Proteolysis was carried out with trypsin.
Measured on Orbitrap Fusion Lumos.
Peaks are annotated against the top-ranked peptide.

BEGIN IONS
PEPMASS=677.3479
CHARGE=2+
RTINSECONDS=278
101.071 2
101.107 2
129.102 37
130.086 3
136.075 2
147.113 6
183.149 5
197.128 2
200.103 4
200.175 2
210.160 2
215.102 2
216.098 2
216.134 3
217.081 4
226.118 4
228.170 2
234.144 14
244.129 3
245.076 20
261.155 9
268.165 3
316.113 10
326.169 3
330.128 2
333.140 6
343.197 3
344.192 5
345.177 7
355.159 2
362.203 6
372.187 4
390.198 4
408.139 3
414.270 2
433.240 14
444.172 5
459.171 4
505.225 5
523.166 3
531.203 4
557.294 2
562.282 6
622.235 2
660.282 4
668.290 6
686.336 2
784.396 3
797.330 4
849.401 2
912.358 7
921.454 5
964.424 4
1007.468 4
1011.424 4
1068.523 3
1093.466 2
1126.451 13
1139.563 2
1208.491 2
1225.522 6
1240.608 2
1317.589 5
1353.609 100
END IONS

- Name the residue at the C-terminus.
  K = lysine.

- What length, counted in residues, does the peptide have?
  Residue count: 12.

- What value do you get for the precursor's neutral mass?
  First m/z − 1.00728, then × 2: 1352.681 Da.

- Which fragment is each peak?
  101.107	immonium K
129.102	y1-H2O
130.086	y1-NH3
147.113	y1
197.128	b2-H2O
216.134	y2-H2O
234.144	y2
268.165	b3-H2O
433.240	b4
784.396	y7
921.454	y8
1007.468	b9
1068.523	y9
1139.563	y10
1240.608	y11

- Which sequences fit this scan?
  1. ITAFHNAHDLSK 0.99

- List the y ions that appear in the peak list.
  y1, y2, y7, y8, y9, y10 and y11.

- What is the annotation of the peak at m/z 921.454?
  m/z 921.454 = y8; the last 8 residues (HNAHDLSK), charge 1+.

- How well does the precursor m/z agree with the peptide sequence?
  Since the calculated m/z is 677.3491, the error works out to -1.8 ppm.